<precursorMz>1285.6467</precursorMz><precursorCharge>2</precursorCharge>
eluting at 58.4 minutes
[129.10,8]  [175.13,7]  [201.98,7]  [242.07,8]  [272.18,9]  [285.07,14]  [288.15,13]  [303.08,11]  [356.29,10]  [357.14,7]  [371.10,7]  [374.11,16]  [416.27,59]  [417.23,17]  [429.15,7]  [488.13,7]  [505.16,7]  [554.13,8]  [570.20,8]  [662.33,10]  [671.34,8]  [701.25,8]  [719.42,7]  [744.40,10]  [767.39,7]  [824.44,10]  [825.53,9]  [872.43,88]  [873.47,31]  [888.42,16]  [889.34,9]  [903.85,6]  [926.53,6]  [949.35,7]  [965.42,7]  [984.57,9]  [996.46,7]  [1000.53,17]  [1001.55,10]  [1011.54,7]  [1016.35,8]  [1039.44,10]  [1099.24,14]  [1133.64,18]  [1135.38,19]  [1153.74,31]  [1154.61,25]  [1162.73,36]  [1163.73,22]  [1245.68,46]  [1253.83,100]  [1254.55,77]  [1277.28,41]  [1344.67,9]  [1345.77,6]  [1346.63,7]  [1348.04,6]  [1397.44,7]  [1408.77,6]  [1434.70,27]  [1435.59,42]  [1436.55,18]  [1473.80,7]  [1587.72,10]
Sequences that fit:
  NSTAMLTTFNEVNM(+15.99)KPIMDLRK (65%)
  NSTAM(+15.99)LTTFNEVNMKPIMDLRK (20%)
Positional isomers that this scan does not fully resolve.
Neutral mass: 2569.279 Da
Ion assignments, assuming the first:
129.10 y1-H2O
201.98 b2
285.07 b3-H2O
303.08 b3 or y2
374.11 b4
416.27 y3
417.23 y3 isotope
488.13 b5-NH3
505.16 b5
662.33 y5
701.25 b7-H2O
719.42 b7
872.43 y7
873.47 y7 isotope
926.53 y15++
949.35 b9-H2O
1000.53 y8
1001.55 y8 isotope
1099.24 y18++

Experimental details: Cleaved with trypsin. Fragmentation was carried out by HCD, with Orbitrap Fusion as the instrument. Fragment m/z values are accurate only to about 0.5.